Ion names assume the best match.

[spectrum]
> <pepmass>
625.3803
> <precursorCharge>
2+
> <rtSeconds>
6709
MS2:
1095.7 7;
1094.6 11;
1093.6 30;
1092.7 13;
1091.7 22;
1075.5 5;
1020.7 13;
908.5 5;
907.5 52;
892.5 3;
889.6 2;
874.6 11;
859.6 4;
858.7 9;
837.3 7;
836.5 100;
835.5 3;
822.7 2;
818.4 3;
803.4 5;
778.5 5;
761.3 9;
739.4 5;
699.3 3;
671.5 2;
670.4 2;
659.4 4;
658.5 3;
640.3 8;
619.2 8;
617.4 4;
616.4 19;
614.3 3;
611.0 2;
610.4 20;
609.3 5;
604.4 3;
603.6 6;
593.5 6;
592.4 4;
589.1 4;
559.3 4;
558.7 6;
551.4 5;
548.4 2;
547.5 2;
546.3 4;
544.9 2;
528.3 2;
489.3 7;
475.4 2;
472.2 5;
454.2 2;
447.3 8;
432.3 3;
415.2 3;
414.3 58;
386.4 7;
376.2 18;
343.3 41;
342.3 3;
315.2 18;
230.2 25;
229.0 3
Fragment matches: 315.2 a1 | 343.3 b1 | 376.2 y1 | 386.4 a2 | 414.3 b2 | 415.2 b2 M+1 | 447.3 y2 | 454.2 y6 2+ | 610.4 y3 | 616.4 p-H2O 2+ | 640.3 b4 | 739.4 y4 | 803.4 b5 | 818.4 y5-H2O | 836.5 y5 | 837.3 y5 M+1 | 874.6 b6 | 907.5 y6 | 908.5 y6 M+1
Peptide call: (tmt)-LAPEYAK(tmt) - near certain
Mods: a TMT 6/10/11-plex tag on the N-terminus and a TMT 6/10/11-plex tag on K7 | Theoretical neutral mass: 1248.7484 Da | Precursor error: -1.9 ppm | Share of listed intensity explained: 59% | Backbone bonds with an ion: 6 of 6 | Species: Rattus norvegicus | Cleavage: one end was not made by the enzyme | Order not shown by the fragments: none

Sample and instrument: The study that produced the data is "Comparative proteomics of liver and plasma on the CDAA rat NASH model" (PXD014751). Sample source (organism): Rattus norvegicus. The sample: strain: Han Wistar (RjHan:WI); time: 12 weeks on diet; diet: CDAA and CSAA animals mixed in one TMT plex. The proteins were cleaved with trypsin. The instrument was Orbitrap Fusion Lumos, and the fragmentation method was CID. Low-resolution MS/MS; allow 0.5 m/z on fragment masses.